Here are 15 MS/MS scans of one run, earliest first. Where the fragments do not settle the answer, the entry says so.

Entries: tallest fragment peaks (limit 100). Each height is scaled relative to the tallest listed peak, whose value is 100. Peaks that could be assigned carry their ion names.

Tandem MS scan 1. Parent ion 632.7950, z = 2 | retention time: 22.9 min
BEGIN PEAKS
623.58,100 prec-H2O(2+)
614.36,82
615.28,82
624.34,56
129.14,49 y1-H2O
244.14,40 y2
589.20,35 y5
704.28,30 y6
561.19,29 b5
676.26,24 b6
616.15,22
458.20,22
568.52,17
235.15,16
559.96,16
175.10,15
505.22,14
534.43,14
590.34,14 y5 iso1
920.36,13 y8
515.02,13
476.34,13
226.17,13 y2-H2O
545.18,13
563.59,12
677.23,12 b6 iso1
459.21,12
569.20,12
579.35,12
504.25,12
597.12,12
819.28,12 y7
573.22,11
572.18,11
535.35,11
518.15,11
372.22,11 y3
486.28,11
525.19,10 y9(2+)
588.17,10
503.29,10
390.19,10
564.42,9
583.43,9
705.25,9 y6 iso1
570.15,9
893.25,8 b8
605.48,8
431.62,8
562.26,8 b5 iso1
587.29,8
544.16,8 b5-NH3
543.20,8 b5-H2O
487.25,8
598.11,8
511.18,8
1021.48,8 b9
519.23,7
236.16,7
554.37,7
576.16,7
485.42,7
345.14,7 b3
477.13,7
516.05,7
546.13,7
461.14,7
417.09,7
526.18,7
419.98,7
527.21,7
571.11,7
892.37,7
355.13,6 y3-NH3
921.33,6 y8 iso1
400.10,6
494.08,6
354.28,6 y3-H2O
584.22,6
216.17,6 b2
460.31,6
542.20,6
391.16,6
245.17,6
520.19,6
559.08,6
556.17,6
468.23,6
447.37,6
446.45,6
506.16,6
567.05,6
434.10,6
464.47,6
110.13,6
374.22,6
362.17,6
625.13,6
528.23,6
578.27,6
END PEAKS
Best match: KSETDN[Deamidated]GC[Carbamidomethyl]KPK
P(correct): 99%
Formula: C50H85N15O21S; Protein match: Developmental pluripotency-associated protein 4 (Dppa4, Q8CCG4); Residues: 42-52

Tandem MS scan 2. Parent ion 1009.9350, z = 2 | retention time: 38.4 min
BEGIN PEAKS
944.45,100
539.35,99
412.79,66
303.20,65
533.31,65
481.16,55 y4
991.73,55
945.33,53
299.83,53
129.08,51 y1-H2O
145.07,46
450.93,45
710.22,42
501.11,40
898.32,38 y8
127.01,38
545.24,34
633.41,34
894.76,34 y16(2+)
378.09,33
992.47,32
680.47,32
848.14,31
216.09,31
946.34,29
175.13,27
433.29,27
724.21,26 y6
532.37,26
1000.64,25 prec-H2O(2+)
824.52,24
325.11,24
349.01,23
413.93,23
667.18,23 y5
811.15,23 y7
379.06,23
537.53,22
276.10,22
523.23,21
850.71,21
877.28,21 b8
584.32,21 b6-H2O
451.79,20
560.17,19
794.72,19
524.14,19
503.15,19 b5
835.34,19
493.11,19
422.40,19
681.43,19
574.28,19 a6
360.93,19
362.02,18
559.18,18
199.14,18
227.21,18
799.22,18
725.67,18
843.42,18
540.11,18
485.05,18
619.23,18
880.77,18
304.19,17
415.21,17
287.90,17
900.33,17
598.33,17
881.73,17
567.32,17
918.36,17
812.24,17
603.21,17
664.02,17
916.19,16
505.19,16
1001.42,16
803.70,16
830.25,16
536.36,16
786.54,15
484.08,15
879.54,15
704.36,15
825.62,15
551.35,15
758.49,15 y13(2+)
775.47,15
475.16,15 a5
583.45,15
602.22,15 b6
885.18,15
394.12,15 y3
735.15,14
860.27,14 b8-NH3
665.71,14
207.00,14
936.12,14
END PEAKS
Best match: ETSKGVC[Carbamidomethyl]DKDSSGWSC[Carbamidomethyl]SK isolated at M+1
P(correct): 99%
Formula: C80H128N24O33S2; Protein match: ATP-dependent RNA helicase DDX3Y (Ddx3y, Q62095); Residues: 48-65

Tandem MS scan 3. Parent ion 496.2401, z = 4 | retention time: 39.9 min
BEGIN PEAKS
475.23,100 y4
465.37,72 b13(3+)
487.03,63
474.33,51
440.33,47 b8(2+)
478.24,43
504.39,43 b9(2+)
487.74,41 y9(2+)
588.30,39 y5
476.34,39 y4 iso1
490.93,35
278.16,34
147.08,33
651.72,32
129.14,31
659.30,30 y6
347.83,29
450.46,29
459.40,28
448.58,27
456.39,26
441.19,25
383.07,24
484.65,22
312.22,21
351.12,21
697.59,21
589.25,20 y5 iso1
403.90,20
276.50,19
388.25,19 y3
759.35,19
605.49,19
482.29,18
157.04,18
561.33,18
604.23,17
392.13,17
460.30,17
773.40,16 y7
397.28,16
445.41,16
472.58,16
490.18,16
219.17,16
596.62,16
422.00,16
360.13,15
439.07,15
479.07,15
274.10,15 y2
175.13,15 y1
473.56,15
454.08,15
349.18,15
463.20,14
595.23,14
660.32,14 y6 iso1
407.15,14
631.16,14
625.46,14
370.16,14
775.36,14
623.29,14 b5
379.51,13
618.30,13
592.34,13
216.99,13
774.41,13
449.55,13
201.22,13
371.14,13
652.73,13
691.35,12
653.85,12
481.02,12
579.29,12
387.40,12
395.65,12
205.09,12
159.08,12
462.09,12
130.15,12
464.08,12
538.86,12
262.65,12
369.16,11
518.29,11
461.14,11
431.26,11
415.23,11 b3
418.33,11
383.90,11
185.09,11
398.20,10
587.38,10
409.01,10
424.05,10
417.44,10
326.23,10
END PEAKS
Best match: HYNHAAANQNSNAISNVR isolated at M+1
P(correct): 99%
Formula: C81H125N31O28; Protein match: USP6 N-terminal-like protein (Usp6nl, Q80XC3); Residues: 461-478

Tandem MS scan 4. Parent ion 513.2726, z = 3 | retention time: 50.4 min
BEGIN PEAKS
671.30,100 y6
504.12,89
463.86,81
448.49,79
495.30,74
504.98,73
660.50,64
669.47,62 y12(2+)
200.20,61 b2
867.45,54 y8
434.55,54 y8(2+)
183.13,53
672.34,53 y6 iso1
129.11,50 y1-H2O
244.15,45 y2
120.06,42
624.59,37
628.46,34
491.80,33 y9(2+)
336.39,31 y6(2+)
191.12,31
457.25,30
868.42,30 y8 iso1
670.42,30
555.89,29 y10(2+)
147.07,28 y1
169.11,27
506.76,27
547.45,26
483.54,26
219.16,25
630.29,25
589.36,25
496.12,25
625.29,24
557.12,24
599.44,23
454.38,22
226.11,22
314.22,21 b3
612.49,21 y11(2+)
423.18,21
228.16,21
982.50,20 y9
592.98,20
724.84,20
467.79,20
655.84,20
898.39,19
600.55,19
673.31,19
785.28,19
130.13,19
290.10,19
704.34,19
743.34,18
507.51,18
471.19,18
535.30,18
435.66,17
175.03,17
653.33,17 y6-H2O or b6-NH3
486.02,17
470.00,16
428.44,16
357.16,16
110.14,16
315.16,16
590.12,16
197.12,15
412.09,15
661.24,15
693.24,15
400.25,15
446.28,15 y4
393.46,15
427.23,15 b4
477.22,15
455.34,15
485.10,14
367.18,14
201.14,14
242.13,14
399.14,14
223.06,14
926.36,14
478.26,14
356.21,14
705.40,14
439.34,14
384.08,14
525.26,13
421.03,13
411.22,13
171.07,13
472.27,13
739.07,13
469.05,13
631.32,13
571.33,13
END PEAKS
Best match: AQNLQDPVPKDSPK isolated at M+1
P(correct): 99%
Formula: C66H109N19O23; Protein match: Centromere-associated protein E (Cenpe, Q6RT24); Residues: 2403-2416

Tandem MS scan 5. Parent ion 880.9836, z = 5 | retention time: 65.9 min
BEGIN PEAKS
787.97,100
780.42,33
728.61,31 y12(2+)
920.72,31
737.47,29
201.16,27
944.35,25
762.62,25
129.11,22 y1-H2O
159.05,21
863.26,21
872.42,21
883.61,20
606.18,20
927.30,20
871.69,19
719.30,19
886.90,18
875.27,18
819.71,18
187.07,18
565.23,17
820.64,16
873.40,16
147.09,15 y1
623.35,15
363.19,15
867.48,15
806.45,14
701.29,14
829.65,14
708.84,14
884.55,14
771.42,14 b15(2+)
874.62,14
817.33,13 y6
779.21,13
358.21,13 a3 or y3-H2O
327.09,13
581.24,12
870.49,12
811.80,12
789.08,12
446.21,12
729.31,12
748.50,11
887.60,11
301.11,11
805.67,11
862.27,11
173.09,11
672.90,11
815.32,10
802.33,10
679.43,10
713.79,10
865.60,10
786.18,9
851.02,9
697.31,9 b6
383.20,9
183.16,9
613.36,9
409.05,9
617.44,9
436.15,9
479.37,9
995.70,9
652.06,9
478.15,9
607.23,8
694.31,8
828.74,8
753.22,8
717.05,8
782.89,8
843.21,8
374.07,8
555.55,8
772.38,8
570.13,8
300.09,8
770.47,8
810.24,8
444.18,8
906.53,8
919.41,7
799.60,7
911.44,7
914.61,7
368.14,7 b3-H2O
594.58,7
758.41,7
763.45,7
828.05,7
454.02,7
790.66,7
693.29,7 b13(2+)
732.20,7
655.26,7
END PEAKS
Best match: QEKPVN[Deamidated]GEDKGDSGVDTQNSEGNADEEDPLGPNC[Carbamidomethyl]YYDKTK
P(correct): 70%
Other candidates: Q[Deamidated]EKPVNGEDKGDSGVDTQNSEGNADEEDPLGPNC[Carbamidomethyl]YYDKTK (5%)
The site of the modification is ambiguous.

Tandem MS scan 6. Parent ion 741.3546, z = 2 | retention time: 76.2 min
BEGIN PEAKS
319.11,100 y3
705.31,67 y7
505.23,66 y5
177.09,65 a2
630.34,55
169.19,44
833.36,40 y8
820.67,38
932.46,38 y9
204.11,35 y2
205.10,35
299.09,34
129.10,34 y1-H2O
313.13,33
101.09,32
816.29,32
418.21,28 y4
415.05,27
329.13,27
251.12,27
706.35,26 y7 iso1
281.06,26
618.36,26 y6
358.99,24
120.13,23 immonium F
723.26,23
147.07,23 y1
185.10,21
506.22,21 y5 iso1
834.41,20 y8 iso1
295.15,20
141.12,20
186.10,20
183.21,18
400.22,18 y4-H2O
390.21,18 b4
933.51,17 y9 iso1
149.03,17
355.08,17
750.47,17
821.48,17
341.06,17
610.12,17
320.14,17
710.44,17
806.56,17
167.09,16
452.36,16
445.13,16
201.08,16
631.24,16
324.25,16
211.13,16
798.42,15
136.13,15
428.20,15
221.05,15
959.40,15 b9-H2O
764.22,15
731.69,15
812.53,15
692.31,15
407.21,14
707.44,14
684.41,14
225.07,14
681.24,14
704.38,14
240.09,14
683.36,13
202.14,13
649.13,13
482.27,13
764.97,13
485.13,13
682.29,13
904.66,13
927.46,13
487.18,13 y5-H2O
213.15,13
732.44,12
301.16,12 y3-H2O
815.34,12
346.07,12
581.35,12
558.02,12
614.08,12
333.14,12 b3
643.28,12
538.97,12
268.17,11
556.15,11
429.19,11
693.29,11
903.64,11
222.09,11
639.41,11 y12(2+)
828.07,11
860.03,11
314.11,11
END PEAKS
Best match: GFQGC[Carbamidomethyl]VQSLSVN[Deamidated]GK
P(correct): 99%
Formula: C62H100N18O22S; Protein match: Pikachurin (Egflam, Q4VBE4); Residues: 530-543

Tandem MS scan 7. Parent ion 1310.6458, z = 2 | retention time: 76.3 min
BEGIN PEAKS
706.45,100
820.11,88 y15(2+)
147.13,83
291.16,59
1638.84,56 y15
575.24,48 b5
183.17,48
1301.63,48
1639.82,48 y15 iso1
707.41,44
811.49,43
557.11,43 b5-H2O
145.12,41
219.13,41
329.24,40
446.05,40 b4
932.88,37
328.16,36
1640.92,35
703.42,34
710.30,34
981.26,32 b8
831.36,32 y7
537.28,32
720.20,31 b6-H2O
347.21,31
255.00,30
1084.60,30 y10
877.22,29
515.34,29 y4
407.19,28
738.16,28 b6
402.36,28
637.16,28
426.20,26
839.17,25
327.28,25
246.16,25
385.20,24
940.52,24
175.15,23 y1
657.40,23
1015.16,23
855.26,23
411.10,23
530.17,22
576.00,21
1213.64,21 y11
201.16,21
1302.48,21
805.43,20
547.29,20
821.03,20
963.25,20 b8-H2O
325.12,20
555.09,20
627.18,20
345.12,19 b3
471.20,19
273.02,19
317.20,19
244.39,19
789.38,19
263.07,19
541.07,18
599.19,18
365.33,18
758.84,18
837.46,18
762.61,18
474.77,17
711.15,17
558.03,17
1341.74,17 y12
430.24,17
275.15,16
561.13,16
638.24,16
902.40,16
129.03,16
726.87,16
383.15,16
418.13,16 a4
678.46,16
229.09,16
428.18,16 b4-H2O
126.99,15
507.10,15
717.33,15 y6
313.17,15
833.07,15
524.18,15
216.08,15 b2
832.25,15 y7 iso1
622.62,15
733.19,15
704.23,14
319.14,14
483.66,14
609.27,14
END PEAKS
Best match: TNETEYQDPTVKEPGVNTTLQVR isolated at M+1
P(correct): 99%
Formula: C111H179N31O42; Protein match: Calcium uptake protein 2, mitochondrial (Micu2, Q8CD10); Residues: 212-234

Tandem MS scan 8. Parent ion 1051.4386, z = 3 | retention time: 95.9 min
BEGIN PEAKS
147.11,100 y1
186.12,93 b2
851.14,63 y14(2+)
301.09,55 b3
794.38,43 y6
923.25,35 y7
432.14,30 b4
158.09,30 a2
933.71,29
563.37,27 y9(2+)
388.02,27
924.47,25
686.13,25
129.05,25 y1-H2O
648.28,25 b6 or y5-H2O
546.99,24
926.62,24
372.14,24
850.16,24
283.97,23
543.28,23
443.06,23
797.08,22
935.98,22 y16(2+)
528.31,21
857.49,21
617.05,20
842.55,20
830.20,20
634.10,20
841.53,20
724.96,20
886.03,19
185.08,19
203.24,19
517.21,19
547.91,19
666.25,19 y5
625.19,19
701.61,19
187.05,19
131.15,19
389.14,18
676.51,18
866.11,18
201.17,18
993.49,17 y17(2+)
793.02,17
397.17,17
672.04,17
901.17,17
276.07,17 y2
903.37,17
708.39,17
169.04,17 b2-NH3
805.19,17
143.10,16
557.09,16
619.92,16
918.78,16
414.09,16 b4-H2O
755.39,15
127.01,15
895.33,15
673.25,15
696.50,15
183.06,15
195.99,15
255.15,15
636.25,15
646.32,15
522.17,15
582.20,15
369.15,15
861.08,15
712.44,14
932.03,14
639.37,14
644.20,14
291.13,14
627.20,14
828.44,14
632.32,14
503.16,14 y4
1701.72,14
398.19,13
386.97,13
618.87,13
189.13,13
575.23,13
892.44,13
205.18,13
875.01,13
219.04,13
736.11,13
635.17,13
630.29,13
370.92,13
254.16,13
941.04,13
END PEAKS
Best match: NADMSEDM[Oxidation]QQDAVDC[Carbamidomethyl]ATQAMEKYNIEK isolated at M+1
P(correct): 95%
Formula: C125H199N35O52S4; Protein match: Dynein light chain 2, cytoplasmic (Dynll2, Q9D0M5); Residues: 10-36

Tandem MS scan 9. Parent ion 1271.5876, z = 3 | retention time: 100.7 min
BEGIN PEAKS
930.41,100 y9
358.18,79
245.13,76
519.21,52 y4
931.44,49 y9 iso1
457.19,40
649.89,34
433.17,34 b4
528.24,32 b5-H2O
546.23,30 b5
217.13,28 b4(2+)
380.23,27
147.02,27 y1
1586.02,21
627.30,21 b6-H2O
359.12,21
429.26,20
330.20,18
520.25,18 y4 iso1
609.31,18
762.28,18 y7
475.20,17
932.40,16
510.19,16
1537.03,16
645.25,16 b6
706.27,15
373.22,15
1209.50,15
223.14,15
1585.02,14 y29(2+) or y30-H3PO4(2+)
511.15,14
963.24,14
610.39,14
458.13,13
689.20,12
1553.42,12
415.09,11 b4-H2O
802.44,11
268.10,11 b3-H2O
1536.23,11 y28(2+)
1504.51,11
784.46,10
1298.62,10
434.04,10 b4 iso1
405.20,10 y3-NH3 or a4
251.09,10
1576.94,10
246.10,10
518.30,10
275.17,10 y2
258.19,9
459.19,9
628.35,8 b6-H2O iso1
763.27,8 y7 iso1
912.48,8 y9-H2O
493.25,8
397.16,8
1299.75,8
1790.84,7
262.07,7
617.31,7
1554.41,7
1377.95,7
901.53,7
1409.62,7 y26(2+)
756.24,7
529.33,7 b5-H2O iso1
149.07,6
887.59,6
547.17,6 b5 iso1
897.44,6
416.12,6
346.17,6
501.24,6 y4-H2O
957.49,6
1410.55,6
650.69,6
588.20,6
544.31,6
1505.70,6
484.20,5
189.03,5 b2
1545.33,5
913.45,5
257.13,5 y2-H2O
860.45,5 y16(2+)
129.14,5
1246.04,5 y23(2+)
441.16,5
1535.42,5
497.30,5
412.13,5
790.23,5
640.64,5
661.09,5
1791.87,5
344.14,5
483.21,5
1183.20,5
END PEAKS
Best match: STPFIVPSS[Phospho]PTEQGGRKDEPMDM[Oxidation]SVIPAGGEPFQK
P(correct): 30%
Other candidates: STPFIVPSS[Phospho]PTEQGGRKDEPM[Oxidation]DMSVIPAGGEPFQK (25%); STPFIVPS[Phospho]SPTEQGGRKDEPMDM[Oxidation]SVIPAGGEPFQK (20%)
The site of the modification is ambiguous.

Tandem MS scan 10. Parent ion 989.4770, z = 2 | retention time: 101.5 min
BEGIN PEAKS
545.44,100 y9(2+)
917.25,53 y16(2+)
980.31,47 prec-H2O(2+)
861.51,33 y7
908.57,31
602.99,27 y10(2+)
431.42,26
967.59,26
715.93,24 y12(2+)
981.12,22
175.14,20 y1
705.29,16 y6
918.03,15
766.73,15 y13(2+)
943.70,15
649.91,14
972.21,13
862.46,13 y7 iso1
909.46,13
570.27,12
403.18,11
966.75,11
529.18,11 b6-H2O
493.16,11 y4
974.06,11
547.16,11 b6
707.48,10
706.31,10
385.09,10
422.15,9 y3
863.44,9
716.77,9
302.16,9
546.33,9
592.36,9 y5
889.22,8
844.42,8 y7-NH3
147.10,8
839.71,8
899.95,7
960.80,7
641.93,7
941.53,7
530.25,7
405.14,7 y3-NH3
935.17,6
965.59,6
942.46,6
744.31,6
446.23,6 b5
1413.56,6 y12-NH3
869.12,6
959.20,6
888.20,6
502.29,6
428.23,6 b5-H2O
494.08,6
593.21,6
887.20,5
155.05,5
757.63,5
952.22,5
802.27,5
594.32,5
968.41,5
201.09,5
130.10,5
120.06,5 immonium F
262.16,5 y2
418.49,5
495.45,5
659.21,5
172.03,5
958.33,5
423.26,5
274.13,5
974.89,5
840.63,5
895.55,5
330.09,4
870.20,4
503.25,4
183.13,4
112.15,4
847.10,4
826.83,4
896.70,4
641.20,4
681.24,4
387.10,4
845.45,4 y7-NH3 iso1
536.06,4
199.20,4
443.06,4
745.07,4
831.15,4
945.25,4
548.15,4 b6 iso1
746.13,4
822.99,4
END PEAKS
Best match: GSPGFTPEDLDRLVAC[Carbamidomethyl]SR isolated at M+1
P(correct): 99%
Formula: C83H133N25O29S; Protein match: Breast cancer anti-estrogen resistance protein 1 (Bcar1, Q61140); Residues: 571-588

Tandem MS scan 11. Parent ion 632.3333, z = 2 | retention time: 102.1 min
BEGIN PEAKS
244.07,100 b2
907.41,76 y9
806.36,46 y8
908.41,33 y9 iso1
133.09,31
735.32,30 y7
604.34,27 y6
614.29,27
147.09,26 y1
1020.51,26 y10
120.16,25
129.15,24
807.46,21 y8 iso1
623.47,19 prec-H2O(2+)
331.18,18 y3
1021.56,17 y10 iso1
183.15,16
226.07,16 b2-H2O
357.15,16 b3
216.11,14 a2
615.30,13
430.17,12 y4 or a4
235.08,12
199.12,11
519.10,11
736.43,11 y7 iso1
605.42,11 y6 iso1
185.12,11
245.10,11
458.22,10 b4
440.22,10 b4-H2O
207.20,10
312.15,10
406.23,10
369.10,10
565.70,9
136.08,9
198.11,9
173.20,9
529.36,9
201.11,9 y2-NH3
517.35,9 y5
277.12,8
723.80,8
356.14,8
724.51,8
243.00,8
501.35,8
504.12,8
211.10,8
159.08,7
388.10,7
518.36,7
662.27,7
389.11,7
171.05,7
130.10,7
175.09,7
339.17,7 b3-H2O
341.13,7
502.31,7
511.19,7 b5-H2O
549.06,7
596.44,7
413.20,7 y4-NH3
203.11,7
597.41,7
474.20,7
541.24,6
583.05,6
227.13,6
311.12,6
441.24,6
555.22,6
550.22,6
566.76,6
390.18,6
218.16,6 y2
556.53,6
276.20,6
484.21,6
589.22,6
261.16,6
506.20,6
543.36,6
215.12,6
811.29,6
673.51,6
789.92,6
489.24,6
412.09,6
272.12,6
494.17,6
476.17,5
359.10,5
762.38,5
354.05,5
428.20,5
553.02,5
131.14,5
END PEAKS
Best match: N[Deamidated]QLTAMSSVLAK
P(correct): 80%
Other candidates: NQ[Deamidated]LTAMSSVLAK (15%)
The site of the modification is ambiguous.
Protein match: Eukaryotic translation initiation factor 3 subunit A (Eif3a, P23116); Residues: 521-532

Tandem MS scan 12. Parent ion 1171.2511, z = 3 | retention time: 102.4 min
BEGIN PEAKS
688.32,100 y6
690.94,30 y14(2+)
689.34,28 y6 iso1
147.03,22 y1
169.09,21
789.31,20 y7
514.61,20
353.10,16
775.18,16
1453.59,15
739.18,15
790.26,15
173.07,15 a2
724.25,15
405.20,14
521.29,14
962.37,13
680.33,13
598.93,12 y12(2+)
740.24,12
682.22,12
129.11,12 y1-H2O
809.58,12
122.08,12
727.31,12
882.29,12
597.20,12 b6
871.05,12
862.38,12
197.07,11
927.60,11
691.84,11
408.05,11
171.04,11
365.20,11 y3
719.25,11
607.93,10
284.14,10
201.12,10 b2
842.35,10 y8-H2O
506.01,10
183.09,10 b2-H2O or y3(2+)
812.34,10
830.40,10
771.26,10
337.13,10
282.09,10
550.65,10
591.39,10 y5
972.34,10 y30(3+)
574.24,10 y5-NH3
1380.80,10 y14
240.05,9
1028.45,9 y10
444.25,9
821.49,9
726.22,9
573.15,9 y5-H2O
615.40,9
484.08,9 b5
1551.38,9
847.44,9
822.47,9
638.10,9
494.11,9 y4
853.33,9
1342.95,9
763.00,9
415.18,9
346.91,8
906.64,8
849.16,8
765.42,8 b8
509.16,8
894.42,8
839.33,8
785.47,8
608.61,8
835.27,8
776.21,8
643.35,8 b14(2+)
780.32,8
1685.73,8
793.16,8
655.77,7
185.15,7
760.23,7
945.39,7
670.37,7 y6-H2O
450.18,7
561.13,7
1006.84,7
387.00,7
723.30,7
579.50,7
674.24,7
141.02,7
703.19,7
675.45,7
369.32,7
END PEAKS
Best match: SLSPVLPAAHGSAPASDPC[Carbamidomethyl]FPAPSPAPAATPPEAFK isolated at M+1
P(correct): 98%
Formula: C159H240N40O48S; Protein match: Rho guanine nucleotide exchange factor 18 (Arhgef18, Q6P9R4); Residues: 1336-1371

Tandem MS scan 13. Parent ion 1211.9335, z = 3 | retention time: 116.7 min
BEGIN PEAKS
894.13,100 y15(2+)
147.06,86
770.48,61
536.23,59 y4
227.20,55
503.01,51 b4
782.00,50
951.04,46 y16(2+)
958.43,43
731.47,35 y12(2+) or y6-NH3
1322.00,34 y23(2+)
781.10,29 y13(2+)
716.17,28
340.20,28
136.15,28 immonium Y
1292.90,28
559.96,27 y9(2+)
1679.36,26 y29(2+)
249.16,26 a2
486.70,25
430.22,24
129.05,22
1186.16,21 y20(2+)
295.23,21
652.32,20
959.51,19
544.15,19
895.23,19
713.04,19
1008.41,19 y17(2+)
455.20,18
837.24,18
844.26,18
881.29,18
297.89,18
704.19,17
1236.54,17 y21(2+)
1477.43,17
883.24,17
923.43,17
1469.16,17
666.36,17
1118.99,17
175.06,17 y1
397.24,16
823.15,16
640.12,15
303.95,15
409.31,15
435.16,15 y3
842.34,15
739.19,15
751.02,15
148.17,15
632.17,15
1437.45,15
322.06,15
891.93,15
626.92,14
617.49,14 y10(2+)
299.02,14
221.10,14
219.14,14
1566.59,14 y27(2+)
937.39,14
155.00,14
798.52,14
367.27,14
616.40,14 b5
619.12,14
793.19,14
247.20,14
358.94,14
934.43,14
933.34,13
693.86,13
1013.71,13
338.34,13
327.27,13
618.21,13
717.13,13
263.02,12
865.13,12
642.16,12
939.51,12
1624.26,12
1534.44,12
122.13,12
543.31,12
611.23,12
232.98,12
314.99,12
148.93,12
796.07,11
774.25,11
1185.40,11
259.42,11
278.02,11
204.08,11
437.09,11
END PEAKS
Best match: YLPEIM[Oxidation]NDGLTNQIN[Deamidated]NPEVEVDITRPDTFIR
P(correct): 70%
Other candidates: YLPEIM[Oxidation]NDGLTNQINN[Deamidated]PEVEVDITRPDTFIR (10%); YLPEIM[Oxidation]NDGLTN[Deamidated]QINNPEVEVDITRPDTFIR (10%); YLPEIM[Oxidation]NDGLTNQINNPEVEVDITRPDTFIR isolated at M+1 (5%)
Protein match: Glypican-6 (Gpc6, Q9R087); Residues: 431-461

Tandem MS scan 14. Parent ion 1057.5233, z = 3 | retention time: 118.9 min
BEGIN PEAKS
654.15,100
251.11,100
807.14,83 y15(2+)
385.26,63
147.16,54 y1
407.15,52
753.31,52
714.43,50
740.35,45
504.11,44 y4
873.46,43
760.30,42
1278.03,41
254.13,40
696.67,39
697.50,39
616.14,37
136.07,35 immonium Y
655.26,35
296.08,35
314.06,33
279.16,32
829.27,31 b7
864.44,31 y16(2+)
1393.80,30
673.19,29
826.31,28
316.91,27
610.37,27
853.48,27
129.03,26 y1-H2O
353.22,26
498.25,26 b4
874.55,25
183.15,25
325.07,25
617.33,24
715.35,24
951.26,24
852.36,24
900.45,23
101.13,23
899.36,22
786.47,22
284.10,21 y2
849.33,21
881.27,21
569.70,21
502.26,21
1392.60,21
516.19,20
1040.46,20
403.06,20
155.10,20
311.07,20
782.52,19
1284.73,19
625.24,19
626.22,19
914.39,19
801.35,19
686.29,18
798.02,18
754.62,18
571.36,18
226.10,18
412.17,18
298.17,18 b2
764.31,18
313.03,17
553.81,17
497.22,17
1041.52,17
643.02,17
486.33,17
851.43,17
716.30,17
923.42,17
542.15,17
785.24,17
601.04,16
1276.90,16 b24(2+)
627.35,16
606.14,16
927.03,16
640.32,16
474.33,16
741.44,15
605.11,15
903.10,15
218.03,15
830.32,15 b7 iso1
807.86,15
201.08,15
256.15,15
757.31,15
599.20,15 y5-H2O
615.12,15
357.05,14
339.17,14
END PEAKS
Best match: HC[Carbamidomethyl]TVLAM[Oxidation]SNLLNANVDSGLMHSIGLGYHK isolated at M+2
P(correct): 15%
Other candidates: IHTGEKPHEC[Carbamidomethyl]NQC[Carbamidomethyl]GKAFARHSTLQVHK (10%)
Different peptides fit this precursor.

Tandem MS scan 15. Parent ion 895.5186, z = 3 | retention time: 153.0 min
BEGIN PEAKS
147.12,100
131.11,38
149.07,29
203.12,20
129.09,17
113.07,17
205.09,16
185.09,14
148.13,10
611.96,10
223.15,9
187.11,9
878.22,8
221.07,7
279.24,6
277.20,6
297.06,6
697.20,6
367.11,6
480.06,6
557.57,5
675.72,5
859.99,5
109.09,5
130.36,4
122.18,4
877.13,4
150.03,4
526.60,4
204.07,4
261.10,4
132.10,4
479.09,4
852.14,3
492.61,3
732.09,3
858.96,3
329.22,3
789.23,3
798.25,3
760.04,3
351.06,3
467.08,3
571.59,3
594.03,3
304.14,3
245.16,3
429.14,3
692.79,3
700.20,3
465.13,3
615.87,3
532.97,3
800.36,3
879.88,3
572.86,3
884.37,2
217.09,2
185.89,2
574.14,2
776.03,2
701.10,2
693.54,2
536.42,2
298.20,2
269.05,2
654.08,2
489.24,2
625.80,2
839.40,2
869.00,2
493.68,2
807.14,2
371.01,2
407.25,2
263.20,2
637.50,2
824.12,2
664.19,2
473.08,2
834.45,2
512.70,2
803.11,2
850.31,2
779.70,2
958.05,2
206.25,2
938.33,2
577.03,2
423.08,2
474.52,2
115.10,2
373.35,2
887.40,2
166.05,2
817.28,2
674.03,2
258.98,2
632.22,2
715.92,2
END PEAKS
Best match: unassigned

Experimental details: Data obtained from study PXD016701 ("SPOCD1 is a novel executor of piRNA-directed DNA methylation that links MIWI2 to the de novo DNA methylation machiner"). organism=Mus musculus. Sample conditions: material: foetal testis; time: embryonic day 16.5; genotype: Spocd1 HA-tagged (Spocd1HA/+); treatment: benzonase; extract: anti-HA immunoprecipitation. Enzyme used for proteolysis: trypsin. MS/MS on Orbitrap Fusion Lumos, fragmentation by HCD. Fragment masses are of low resolution, good to about 0.5 m/z.